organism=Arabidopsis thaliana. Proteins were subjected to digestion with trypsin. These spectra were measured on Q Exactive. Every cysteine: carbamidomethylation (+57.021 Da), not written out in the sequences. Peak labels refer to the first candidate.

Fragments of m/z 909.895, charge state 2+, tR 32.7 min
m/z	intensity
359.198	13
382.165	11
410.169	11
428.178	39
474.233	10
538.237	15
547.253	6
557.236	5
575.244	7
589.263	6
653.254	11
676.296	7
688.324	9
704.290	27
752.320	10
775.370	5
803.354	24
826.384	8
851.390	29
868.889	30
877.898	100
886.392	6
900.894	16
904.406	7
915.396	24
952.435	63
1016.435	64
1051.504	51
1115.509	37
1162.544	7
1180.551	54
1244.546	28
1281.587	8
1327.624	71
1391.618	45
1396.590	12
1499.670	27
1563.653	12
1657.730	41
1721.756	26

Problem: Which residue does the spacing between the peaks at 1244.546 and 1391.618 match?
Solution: The interval measures 147.072 and matches phenylalanine (F), residue mass 147.068.

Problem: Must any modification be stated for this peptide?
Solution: Yes. To report: oxidation on M15.

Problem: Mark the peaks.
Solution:
  538.237 y4
  653.254 y5 +D
  752.320 y6 +V
  915.396 y7 +Y
  1016.435 y8 +T
  1115.509 y9 +V
  1244.546 y10 +E
  1391.618 y11 +F
  1563.653 y13 +GD
  1721.756 y15 +GT
  428.178 b5
  575.244 b6 +F
  704.290 b7 +E
  803.354 b8 +V
  904.406 b9 +T
  1281.587 b12 +YVD
  1396.590 b13 +D
  474.233 y4-CH4SO
  589.263 y5-CH4SO
  688.324 y6-CH4SO
  851.390 y7-CH4SO
  952.435 y8-CH4SO
  1051.504 y9-CH4SO
  1180.551 y10-CH4SO
  1327.624 y11-CH4SO
  1499.670 y13-CH4SO
  1657.730 y15-CH4SO
  410.169 b5-H2O
  557.236 b6-H2O
  886.392 b9-H2O
  547.253 a6
  676.296 a7
  877.898 parent-CH4SO(2+)
  900.894 parent-H2O(2+)

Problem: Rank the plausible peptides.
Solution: PGTGDFEVTYVDDTM[+15.9949]R
Estimated confidence: 0.99

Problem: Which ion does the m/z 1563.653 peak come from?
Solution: The peak at m/z 1563.653 belongs to y13, i.e. the last 13 residues (GDFEVTYVDDTMR), charge 1+.

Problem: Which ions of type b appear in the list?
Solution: b5, b6, b7, b8, b9, b12 and b13.

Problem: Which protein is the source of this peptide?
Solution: Plastid-lipid-associated protein 6, chloroplastic (PAP6, Q9LW57), residues 254 to 269 (other genes whose proteins hold it: 1).